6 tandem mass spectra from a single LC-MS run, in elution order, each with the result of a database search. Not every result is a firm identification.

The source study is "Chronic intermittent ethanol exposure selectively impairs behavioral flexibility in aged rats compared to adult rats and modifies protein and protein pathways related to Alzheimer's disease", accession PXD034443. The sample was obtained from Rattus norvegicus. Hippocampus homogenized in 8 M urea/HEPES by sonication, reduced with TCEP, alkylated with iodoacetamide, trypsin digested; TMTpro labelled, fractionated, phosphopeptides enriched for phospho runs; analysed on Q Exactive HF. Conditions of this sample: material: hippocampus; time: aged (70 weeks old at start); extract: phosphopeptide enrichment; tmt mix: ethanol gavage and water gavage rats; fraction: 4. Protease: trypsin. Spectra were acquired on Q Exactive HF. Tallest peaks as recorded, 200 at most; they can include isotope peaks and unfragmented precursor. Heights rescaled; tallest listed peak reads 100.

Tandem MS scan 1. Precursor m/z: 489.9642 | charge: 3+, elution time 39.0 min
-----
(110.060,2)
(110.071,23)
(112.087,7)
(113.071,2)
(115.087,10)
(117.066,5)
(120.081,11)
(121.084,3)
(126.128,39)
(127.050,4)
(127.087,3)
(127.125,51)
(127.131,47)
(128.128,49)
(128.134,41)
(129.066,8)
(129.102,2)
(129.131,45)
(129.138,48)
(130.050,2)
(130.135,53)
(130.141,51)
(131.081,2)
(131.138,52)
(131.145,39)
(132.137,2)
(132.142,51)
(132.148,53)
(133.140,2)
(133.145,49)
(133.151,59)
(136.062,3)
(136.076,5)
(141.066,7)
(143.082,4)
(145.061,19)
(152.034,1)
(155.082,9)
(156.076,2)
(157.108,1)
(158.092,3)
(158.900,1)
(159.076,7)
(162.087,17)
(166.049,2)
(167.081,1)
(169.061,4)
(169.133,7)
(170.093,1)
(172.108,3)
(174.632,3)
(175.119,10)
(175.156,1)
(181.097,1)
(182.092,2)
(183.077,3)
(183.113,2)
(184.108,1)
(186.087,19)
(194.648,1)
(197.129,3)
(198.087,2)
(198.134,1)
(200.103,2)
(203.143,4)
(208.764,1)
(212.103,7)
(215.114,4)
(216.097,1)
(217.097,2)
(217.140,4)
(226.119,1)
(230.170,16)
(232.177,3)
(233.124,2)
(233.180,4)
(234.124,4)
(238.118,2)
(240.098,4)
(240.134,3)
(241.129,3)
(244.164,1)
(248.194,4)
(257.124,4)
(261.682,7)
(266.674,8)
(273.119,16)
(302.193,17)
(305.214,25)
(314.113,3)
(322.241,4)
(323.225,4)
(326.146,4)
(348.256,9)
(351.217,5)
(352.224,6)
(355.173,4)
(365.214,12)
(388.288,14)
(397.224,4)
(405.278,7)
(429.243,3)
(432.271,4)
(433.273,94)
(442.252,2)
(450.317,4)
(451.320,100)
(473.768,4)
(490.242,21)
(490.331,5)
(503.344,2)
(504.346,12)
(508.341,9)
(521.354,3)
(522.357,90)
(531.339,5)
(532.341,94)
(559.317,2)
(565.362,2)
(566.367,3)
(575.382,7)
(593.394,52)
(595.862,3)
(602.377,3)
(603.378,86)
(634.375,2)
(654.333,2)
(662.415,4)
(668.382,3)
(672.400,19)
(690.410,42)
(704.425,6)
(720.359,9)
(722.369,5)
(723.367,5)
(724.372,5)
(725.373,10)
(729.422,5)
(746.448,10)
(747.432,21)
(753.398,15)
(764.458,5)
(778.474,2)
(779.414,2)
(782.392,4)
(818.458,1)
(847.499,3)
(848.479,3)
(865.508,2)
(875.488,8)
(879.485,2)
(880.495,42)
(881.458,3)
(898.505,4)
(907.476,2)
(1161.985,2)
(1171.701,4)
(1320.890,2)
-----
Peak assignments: 451.320: y1; 522.357: y2; 261.682: y2²⁺; 593.394: y3; 778.474: y5; 865.508: y6; 433.273: b1; 532.341: b2; 603.378: b3; 690.410: b4; 747.432: b5; 875.488: b6; 704.425: y4-NH3; 847.499: y6-H2O; 848.479: y6-NH3; 672.400: b4-H2O; 729.422: b5-H2O; 405.278: a1; 504.346: a2; 575.382: a3; 662.415: a4; 115.087: int AA-CO; 117.066: int SG-CO; 127.050: int SG-H2O; 131.081: int AS-CO; 141.066: int AS-H2O; 143.082: int AA; 145.061: int SG; 158.092: int GQ-CO; 159.076: int AS; 172.108: int QA-CO; 186.087: int GQ; 198.087: int ASG-H2O; 200.103: int QA; 216.097: int ASG; 257.124: int GQA; 273.119: int SGQ; 305.214: tag ion; 126.128: tag reporter; 127.125: tag reporter; 127.131: tag reporter; 128.128: tag reporter; 128.134: tag reporter; 129.131: tag reporter; 129.138: tag reporter; 130.135: tag reporter; 130.141: tag reporter; 131.138: tag reporter; 131.145: tag reporter; 132.137: tag reporter; 132.142: tag reporter; 132.148: tag reporter; 133.140: tag reporter; 133.145: tag reporter; 133.151: tag reporter
Rank 1: [TMTpro]-QVASGQAAK[TMTpro] (confidence 0.99)

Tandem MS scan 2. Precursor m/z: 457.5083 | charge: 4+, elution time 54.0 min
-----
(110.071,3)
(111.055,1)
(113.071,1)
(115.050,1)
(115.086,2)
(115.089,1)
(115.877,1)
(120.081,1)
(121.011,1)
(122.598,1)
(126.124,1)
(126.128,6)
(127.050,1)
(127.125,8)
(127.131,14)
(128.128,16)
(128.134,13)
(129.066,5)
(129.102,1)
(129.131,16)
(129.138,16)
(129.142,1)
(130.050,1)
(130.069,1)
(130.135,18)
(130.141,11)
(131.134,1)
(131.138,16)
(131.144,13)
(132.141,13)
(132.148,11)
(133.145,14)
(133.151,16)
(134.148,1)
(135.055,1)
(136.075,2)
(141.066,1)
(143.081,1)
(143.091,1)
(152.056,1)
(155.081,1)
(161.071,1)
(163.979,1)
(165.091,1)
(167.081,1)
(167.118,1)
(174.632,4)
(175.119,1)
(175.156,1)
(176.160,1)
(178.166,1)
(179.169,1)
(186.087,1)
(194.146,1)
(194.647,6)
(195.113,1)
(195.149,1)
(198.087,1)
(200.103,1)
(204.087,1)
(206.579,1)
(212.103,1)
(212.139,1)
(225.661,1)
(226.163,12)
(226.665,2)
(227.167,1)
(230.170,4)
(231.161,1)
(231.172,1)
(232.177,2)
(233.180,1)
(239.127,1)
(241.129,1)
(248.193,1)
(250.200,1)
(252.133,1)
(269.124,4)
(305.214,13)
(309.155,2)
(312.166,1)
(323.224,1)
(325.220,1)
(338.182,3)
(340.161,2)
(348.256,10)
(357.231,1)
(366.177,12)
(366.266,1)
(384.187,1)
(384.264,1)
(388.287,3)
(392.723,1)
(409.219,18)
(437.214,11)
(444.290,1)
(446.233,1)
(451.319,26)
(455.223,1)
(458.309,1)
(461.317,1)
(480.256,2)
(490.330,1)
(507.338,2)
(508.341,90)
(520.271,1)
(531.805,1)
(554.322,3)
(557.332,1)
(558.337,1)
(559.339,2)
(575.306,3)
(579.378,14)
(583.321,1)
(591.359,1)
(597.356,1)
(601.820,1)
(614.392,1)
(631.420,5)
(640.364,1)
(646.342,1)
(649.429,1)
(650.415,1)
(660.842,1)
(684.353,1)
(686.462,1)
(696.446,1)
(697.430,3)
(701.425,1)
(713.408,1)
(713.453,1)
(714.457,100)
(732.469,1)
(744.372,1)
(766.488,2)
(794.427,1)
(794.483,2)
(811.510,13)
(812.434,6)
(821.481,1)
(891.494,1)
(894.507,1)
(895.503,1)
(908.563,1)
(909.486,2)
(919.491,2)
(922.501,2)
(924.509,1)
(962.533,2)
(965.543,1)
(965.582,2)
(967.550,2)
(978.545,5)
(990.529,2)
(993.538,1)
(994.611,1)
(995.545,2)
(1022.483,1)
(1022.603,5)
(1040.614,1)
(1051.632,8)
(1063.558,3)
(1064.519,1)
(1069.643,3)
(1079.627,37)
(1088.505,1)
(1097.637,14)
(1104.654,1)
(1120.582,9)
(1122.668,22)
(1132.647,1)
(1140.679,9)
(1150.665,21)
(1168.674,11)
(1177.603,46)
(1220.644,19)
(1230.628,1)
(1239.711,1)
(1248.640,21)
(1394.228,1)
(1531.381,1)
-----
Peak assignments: 451.319: y1; 226.163: y1²⁺; 508.341: y2; 579.378: y3; 650.415: y4; 821.481: y7; 461.317: b1; 231.161: b1²⁺; 631.420: b3; 812.434: b4; 909.486: b5; 1063.558: b7; 1120.582: b8; 1177.603: b9; 1248.640: b10; 490.330: y2-H2O; 614.392: b3-NH3; 714.457: b4-H3PO4; 794.427: b4-H2O; 811.510: b5-H3PO4; 908.563: b6-H3PO4; 965.582: b7-H3PO4; 1022.603: b8-H3PO4; 1079.627: b9-H3PO4; 1150.665: b10-H3PO4; 1230.628: b10-H2O; 1220.644: a10; 115.050: int GG; 115.086: int AA-CO; 129.066: int GA; 143.081: int AA; 155.081: int PG; 167.118: int PP-CO; 186.087: int GGA; 195.113: int PP; 200.103: int GAA; 212.103: int PGG; 252.133: int PPG; 269.124: int PGGG; 309.155: int PPGG; 340.161: int PGGGA; 366.177: int PPGGG; 437.214: int PPGGGA; 305.214: tag ion; 126.124: tag reporter; 126.128: tag reporter; 127.125: tag reporter; 127.131: tag reporter; 128.128: tag reporter; 128.134: tag reporter; 129.131: tag reporter; 129.138: tag reporter; 129.142: tag reporter; 130.135: tag reporter; 130.141: tag reporter; 131.134: tag reporter; 131.138: tag reporter; 131.144: tag reporter; 132.141: tag reporter; 132.148: tag reporter; 133.145: tag reporter; 133.151: tag reporter; 134.148: tag reporter; 226.665: y1²⁺ isotope; 227.167: y1²⁺ 2nd isotope
Rank 1: [TMTpro]-RLGT[Phospho]PPGGGAAGK[TMTpro] (confidence 0.99)

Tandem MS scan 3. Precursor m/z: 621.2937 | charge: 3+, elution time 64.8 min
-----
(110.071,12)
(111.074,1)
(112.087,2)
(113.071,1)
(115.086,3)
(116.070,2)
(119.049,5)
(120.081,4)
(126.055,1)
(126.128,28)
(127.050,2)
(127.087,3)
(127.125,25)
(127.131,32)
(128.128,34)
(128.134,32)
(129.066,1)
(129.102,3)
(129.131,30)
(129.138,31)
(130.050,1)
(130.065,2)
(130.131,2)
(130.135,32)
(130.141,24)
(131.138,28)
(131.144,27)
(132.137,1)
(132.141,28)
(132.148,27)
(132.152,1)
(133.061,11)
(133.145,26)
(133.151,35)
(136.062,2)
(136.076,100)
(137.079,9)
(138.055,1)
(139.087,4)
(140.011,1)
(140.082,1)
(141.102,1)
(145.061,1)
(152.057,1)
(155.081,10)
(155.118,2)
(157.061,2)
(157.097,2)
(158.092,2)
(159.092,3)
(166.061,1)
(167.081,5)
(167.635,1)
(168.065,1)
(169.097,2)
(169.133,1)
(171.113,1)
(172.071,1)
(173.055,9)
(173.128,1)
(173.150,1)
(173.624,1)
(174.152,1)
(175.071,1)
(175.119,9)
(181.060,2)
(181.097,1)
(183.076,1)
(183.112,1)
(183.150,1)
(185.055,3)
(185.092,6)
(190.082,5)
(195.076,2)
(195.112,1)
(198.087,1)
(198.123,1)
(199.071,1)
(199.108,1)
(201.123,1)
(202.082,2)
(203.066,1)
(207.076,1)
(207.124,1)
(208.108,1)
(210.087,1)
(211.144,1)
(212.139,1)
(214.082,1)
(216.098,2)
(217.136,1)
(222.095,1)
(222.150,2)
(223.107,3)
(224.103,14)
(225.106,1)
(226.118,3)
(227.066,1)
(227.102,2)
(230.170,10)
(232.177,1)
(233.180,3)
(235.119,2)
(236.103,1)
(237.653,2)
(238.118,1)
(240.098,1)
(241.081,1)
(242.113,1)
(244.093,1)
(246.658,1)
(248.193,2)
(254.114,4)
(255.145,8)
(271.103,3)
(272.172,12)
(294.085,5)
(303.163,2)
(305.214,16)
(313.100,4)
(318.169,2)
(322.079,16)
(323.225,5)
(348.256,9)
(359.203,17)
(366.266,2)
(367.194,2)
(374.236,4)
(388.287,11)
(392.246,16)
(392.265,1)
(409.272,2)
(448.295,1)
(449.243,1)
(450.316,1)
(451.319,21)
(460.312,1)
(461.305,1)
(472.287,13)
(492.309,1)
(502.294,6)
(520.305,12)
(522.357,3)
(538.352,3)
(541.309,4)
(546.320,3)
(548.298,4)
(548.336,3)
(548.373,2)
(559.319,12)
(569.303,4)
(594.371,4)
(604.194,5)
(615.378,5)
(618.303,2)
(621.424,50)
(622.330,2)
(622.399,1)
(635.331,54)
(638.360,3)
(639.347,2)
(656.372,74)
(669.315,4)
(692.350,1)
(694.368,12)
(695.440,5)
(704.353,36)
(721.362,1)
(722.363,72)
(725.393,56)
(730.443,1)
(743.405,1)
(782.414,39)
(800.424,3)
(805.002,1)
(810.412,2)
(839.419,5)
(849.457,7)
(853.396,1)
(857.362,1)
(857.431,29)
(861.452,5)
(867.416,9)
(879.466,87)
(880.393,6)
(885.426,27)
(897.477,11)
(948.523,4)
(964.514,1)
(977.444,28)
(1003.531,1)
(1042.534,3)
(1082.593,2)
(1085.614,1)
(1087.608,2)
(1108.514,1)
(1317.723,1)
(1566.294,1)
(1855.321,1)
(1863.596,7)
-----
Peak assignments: 175.119: y1; 272.172: y2; 359.203: y3; 472.287: y4; 559.319: y5; 656.372: y6; 880.393: y8; 977.444: y9; 392.246: b1; 520.305: b2; 635.331: b3; 722.363: b4; 885.426: b5; 158.092: y1-NH3; 255.145: y2-NH3; 541.309: y5-H2O; 638.360: y6-H2O; 639.347: y6-NH3; 725.393: y7-H3PO4; 782.414: y8-H3PO4; 879.466: y9-H3PO4; 1042.534: y10-H3PO4; 502.294: b2-H2O; 618.303: b3-NH3; 704.353: b4-H2O; 867.416: b5-H2O; 1108.514: b8-H3PO4; 492.309: a2; 694.368: a4; 857.431: a5; 127.087: int PG-CO; 155.081: int PG; 157.097: int PS-CO; 167.081: int PS-H2O; 173.128: int SL-CO; 175.071: int DS-CO; 183.112: int SL-H2O; 185.055: int DS-H2O; 185.092: int PS; 201.123: int SL; 203.066: int DS; 216.098: int QD-CO; 244.093: int QD; 322.079: int PGS[Phospho]; 112.087: imm(R-NH3); 136.076: imm(Y); 305.214: tag ion; 126.128: tag reporter; 127.125: tag reporter; 127.131: tag reporter; 128.128: tag reporter; 128.134: tag reporter; 129.131: tag reporter; 129.138: tag reporter; 130.131: tag reporter; 130.135: tag reporter; 130.141: tag reporter; 131.138: tag reporter; 131.144: tag reporter; 132.137: tag reporter; 132.141: tag reporter; 132.148: tag reporter; 132.152: tag reporter; 133.145: tag reporter; 133.151: tag reporter; 137.079: imm(Y) isotope
Rank 1: [TMTpro]-SQDSYPGS[Phospho]PSLSPR (confidence 0.99)

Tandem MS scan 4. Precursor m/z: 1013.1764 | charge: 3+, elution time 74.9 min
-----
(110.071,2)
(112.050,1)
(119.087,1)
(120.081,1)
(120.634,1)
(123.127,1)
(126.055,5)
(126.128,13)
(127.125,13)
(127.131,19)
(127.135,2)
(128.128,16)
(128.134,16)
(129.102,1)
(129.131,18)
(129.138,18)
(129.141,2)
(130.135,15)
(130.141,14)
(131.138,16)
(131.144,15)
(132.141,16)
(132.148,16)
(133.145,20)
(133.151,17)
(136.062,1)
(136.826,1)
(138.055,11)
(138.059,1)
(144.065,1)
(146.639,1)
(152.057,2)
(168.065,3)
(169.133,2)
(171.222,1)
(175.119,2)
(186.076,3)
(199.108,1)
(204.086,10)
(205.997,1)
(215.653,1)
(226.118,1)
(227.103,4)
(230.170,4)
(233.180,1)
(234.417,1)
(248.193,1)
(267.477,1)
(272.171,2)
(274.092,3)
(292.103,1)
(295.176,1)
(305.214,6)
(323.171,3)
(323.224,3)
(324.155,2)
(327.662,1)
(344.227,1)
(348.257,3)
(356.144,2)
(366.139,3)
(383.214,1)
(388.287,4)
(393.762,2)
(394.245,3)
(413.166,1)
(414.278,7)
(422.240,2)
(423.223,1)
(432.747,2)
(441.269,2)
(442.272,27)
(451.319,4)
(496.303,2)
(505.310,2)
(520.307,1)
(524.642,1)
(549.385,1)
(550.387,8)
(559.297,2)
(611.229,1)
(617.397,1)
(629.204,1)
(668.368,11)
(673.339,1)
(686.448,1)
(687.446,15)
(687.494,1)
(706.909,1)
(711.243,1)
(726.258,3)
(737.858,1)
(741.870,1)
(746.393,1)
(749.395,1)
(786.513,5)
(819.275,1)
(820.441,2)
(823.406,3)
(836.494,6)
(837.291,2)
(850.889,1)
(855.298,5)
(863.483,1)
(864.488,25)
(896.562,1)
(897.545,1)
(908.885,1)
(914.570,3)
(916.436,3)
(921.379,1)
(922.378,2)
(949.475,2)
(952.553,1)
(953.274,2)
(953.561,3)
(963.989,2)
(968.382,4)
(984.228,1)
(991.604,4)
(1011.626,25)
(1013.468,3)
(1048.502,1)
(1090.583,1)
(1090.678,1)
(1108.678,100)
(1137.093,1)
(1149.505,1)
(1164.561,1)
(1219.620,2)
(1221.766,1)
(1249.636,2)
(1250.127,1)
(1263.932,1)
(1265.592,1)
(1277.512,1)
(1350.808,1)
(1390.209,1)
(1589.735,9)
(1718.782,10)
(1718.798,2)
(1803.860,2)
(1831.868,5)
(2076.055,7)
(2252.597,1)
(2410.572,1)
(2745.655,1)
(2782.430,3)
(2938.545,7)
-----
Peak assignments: 550.387: y2; 687.446: y3; 344.227: y3²⁺; 786.513: y4; 393.762: y4²⁺; 914.570: y5; 1108.678: y7; 1221.766: y8; 1350.808: y9; 442.272: b1; 668.368: b3; 383.214: b4²⁺; 864.488: b5; 432.747: b5²⁺; 1090.583: b7; 1219.620: b8; 908.885: b13²⁺; 897.545: y5-NH3; 2076.055: y16-H3PO4; 1249.636: y20-H3PO4²⁺; 673.339: b10-H3PO4²⁺; 737.858: b11-H3PO4²⁺; 1589.735: b12-H3PO4; 1718.782: b13-H3PO4; 1831.868: b14-H3PO4; 916.436: b14-H3PO4²⁺; 414.278: a1; 836.494: a5; 199.108: int PE-CO; 226.118: int PQ; 227.103: int PE; 323.171: int PPQ; 324.155: int PEP; 356.144: int PEE; 413.166: int PEEG; 422.240: int PPQV; 423.223: int PEPV; 559.297: int PPQVH; 991.604: int PPQVHK[TMTpro]; 110.071: imm(H); 305.214: tag ion; 126.128: tag reporter; 127.125: tag reporter; 127.131: tag reporter; 127.135: tag reporter; 128.128: tag reporter; 128.134: tag reporter; 129.131: tag reporter; 129.138: tag reporter; 129.141: tag reporter; 130.135: tag reporter; 130.141: tag reporter; 131.138: tag reporter; 131.144: tag reporter; 132.141: tag reporter; 132.148: tag reporter; 133.145: tag reporter; 133.151: tag reporter
Rank 1: [TMTpro]-HPEPVPEEGS[Phospho]EDELPPQVHK[TMTpro]V (confidence 0.99)

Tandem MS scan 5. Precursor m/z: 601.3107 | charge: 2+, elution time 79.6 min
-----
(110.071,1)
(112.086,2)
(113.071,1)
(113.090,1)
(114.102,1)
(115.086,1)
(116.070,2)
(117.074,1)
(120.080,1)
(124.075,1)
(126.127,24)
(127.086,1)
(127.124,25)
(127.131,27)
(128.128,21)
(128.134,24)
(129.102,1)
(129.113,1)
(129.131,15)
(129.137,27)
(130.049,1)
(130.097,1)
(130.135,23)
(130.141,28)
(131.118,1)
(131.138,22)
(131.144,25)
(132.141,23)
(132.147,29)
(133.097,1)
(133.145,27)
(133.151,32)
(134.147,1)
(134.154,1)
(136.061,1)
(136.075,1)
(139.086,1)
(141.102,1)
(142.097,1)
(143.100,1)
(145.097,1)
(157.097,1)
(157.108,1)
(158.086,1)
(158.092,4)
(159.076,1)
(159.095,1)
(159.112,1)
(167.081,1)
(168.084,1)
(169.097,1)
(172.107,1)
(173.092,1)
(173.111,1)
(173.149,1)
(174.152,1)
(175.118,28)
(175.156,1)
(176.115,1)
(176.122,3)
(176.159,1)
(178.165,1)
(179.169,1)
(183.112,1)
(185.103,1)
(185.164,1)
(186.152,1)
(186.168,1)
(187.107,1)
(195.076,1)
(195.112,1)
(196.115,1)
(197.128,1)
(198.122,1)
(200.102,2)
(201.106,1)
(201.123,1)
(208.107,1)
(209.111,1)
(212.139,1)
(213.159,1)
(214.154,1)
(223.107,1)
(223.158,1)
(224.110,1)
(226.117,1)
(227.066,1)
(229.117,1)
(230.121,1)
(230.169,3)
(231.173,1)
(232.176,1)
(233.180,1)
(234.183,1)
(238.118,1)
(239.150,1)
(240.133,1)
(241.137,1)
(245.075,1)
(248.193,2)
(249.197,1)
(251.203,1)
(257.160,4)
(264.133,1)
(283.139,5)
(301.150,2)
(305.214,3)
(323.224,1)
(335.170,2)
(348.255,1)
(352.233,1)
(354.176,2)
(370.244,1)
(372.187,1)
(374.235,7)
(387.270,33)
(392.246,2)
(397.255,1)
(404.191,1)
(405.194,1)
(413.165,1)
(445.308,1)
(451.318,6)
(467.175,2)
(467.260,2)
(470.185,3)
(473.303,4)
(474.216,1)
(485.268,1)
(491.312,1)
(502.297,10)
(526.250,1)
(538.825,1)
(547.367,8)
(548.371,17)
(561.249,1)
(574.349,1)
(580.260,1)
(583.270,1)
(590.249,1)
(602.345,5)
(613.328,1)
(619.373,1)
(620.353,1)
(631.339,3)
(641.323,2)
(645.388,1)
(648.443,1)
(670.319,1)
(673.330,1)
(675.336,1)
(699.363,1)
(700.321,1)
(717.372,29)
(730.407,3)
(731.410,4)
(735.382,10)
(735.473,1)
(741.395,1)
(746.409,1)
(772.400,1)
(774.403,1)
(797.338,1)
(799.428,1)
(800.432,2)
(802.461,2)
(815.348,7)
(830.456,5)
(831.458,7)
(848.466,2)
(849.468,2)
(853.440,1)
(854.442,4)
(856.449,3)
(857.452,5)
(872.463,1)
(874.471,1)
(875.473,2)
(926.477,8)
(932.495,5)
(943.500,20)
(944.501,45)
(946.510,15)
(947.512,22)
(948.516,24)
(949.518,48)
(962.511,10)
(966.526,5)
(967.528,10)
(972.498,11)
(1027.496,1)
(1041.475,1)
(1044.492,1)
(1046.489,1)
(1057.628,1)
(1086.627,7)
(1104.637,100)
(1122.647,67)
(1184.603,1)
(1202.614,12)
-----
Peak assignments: 175.118: y1; 387.270: y3; 502.297: y4; 631.339: y5; 730.407: y6; 700.321: b3; 815.348: b4; 1027.496: b6; 157.108: y1-H2O; 158.092: y1-NH3; 257.160: y2-NH3; 370.244: y3-NH3; 485.268: y4-NH3; 613.328: y5-H2O; 473.303: b2-H3PO4; 717.372: b4-H3PO4; 797.338: b4-H2O; 830.456: b5-H3PO4; 112.086: imm(R-NH3); 129.113: imm(R); 305.214: tag ion; 126.127: tag reporter; 127.124: tag reporter; 127.131: tag reporter; 128.128: tag reporter; 128.134: tag reporter; 129.131: tag reporter; 129.137: tag reporter; 130.135: tag reporter; 130.141: tag reporter; 131.138: tag reporter; 131.144: tag reporter; 132.141: tag reporter; 132.147: tag reporter; 133.145: tag reporter; 133.151: tag reporter; 134.147: tag reporter; 134.154: tag reporter; 113.090: imm(R-NH3) isotope; 159.095: y1-NH3 isotope; 176.122: y1 isotope
Rank 1: [TMTpro]-S[Phospho]VEDLVR (confidence 0.99)

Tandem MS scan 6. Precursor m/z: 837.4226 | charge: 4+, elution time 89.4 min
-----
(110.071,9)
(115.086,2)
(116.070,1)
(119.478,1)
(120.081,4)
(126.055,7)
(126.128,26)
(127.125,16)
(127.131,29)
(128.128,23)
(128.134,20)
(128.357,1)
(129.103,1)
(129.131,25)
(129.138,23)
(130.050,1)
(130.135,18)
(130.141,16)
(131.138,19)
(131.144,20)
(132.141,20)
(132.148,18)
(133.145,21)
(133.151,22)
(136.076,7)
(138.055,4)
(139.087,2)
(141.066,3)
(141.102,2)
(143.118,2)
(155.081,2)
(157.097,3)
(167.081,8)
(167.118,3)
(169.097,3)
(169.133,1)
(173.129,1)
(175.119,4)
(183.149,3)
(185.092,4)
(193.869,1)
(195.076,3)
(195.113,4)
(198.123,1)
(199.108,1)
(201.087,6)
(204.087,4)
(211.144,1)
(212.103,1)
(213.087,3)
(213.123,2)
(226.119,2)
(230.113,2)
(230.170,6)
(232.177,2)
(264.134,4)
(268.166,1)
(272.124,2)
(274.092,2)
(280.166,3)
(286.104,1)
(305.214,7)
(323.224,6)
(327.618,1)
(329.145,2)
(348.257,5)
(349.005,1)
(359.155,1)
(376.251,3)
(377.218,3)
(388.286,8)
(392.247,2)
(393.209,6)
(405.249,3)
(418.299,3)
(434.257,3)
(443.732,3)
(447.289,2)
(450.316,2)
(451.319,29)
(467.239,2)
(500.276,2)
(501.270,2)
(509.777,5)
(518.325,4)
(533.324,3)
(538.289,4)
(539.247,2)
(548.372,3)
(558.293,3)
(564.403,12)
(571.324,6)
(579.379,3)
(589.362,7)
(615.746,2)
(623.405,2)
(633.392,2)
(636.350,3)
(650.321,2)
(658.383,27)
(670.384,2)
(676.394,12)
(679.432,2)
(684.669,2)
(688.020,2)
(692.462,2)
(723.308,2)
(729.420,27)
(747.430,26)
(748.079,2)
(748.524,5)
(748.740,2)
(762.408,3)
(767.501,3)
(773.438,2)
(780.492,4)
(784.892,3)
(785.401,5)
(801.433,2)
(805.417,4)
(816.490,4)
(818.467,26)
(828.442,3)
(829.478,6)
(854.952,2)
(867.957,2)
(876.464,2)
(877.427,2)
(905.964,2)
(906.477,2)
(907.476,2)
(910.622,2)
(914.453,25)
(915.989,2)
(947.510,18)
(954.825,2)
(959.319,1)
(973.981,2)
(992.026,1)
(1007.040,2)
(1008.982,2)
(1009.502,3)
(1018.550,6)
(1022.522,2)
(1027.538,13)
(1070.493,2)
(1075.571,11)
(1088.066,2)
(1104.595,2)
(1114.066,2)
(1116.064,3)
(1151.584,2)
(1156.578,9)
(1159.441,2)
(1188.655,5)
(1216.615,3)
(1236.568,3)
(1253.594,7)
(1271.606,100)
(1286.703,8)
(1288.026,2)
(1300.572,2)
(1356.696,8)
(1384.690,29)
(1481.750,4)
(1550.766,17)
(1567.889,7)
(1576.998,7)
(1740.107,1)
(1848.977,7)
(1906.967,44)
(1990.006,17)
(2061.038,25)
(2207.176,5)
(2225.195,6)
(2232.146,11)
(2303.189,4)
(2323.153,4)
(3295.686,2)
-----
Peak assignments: 451.319: y1; 564.403: y2; 748.524: y4; 1906.967: y15; 376.251: b1; 447.289: b2; 518.325: b3; 589.362: b4; 676.394: b5; 747.430: b6; 818.467: b7; 947.510: b8; 1018.550: b9; 1075.571: b10; 1188.655: b11; 1990.006: y16-H3PO4; 2061.038: y17-H3PO4; 658.383: b5-H2O; 729.420: b6-H2O; 348.257: a1; 212.103: int AAS-H2O; 230.113: int AAS; 272.124: int AAE; 329.145: int AEAG; 359.155: int SAAE; 305.214: tag ion; 126.128: tag reporter; 127.125: tag reporter; 127.131: tag reporter; 128.128: tag reporter; 128.134: tag reporter; 129.131: tag reporter; 129.138: tag reporter; 130.135: tag reporter; 130.141: tag reporter; 131.138: tag reporter; 131.144: tag reporter; 132.141: tag reporter; 132.148: tag reporter; 133.145: tag reporter; 133.151: tag reporter
Rank 1: [TMTpro]-AAAASAAEAGIAT[Phospho]PGTEGERDSDDALLK[TMTpro] (confidence 0.80); or [TMTpro]-AAAASAAEAGIATPGTEGERDS[Phospho]DDALLK[TMTpro] (confidence 0.10); or [TMTpro]-AAAASAAEAGIATPGT[Phospho]EGERDSDDALLK[TMTpro] (confidence 0.05)